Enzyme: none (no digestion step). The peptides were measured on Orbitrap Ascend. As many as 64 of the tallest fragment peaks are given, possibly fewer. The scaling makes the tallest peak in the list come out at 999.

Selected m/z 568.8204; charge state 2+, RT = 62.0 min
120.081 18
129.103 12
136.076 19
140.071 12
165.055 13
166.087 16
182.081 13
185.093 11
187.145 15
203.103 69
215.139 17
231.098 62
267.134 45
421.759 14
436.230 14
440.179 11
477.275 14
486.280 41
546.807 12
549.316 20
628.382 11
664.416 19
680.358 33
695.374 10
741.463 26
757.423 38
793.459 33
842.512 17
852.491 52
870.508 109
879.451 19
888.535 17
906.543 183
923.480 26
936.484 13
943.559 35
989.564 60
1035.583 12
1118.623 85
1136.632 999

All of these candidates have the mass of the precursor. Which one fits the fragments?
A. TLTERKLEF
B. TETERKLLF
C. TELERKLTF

C, i.e. TELERKLTF.

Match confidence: 99%
Matched peaks: 166.087: y1 +F; 267.134: y2 +T; 664.416: y5 +RKL; 793.459: y6 +E; 906.543: y7 +L; 1035.583: y8 +E; 231.098: b2 +TE; 757.423: b6; 870.508: b7 +L; 486.280: b8++ +T; 888.535: y7-H2O; 852.491: b7-H2O; 477.275: b8-H2O++; 203.103: a2; 842.512: a7; 1136.632: p; 120.081: imm F